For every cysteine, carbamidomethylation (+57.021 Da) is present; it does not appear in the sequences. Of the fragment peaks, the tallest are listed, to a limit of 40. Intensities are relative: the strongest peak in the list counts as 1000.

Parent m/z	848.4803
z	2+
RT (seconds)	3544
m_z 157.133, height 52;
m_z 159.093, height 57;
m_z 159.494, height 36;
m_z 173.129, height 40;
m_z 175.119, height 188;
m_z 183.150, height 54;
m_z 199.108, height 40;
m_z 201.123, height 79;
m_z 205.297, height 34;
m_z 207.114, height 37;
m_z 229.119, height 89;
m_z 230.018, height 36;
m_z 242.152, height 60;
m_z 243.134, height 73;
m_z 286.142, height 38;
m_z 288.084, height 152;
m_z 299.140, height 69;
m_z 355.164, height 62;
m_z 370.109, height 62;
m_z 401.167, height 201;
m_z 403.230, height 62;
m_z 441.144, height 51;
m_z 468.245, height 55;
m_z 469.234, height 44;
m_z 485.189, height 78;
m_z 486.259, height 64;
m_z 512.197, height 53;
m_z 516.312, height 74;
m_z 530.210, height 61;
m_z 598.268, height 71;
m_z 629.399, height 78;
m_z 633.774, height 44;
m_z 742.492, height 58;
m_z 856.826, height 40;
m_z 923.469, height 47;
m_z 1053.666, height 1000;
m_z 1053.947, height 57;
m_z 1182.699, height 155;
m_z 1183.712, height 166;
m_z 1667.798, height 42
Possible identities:
1) LGDDLEPTLLLLLDR, probability 99%
Modifications: none; Precursor error: +0.4 ppm; Explained intensity: 65%; Protein's organism: Homo sapiens; Stretches of unproven order: L1-D3, P7-L9, L13-D14
Ions assigned: 175.119 -> y1 | 199.108 -> internal PT | 201.123 -> internal DL-28 | 229.119 -> internal DL | 243.134 -> internal LE | 286.142 -> b3 | 288.084 -> internal GDD | 401.167 -> b4 | 403.230 -> y3 | 516.312 -> y4 | 629.399 -> y5 | 742.492 -> y6 | 1053.666 -> y9 | 1182.699 -> y10 | 1183.712 -> y10 isotope

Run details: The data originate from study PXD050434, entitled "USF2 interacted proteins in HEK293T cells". The material is from Homo sapiens. Digestion protease: trypsin. Spectra were recorded on Orbitrap Exploris 240 using HCD fragmentation.